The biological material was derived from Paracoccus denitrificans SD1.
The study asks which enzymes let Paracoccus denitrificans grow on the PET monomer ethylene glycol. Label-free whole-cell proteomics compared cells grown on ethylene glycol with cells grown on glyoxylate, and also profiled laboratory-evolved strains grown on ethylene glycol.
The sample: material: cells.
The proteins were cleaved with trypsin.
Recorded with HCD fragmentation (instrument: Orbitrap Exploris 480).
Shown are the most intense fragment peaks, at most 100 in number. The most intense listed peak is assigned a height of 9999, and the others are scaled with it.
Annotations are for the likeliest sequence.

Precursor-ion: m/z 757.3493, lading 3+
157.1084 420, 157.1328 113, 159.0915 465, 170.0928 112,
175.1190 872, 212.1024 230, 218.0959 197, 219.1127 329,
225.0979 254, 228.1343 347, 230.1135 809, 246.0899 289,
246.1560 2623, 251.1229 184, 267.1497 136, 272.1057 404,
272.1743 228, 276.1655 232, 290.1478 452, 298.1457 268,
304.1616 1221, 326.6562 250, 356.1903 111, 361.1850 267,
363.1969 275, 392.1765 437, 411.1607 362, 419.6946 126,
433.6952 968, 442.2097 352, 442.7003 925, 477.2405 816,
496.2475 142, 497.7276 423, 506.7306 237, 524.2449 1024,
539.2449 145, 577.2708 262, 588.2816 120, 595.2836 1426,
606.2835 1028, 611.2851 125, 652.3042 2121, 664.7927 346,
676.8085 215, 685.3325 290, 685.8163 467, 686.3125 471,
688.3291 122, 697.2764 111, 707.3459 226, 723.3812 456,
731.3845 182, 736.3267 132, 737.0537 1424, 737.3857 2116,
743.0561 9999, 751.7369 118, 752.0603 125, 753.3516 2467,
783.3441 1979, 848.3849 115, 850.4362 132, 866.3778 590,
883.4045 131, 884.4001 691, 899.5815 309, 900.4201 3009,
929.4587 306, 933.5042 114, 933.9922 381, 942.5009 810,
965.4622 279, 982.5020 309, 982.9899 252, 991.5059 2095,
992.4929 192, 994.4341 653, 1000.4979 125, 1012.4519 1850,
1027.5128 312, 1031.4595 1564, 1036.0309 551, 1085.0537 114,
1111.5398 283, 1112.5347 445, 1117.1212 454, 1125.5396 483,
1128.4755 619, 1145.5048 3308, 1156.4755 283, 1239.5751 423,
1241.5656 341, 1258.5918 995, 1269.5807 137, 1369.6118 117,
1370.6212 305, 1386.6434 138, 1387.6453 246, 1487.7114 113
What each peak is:
  175.1190 y1 +R
  276.1655 y2 +T
  363.1969 y3 +S
  477.2405 y4 +N
  606.2835 y5 +E
  753.3516 y6 +F
  900.4201 y7 +F
  1031.4595 y8 +M
  1145.5048 y9 +N
  1258.5918 y10 +I
  1386.6434 y11 +Q
  1487.7114 y12 +T
  225.0979 b2 +HS
  411.1607 b4 +DA
  524.2449 b5 +L
  595.2836 b6 +A
  298.1457 b6^2
  652.3042 b7 +G
  326.6562 b7^2
  783.3441 b8 +M
  392.1765 b8^2
  884.4001 b9 +T
  442.7003 b9^2
  1012.4519 b10 +Q
  506.7306 b10^2
  1125.5396 b11 +I
  1239.5751 b12 +N
  1370.6212 b13 +M
  685.8163 b13^2
  157.1084 y1-H2O
  588.2816 y5-H2O
  736.3267 y6-NH3
  883.4045 y7-NH3
  1128.4755 y9-NH3
  1241.5656 y10-NH3
  1369.6118 y11-NH3
  577.2708 b6-H2O
  866.3778 b9-H2O
  433.6952 b9-H2O^2
  994.4341 b10-H2O
  497.7276 b10-H2O^2
  611.2851 b12-H2O^2
  676.8085 b13-H2O^2
  212.1024 internal TQ-H2O
  218.0959 internal NM-CO
  228.1343 internal IN
  230.1135 internal TQ
  246.0899 internal NM
  356.1903 internal QIN
  686.3125 b13^2 13C
Top candidate: HSDALAGMTQINMFFENSTR, 0.99
Molecular formula: C96H148N28O32S2 | Mass error: +0.2 ppm | Share of listed intensity explained: 54% | Bonds covered: 17 of 19 | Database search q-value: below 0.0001 | From protein: Aspartate carbamoyltransferase catalytic subunit (pyrB, A1B548) | Organism: Paracoccus denitrificans | Neutral mass: 2269.026 Da | Order taken from the database: H1-S2, D3-A4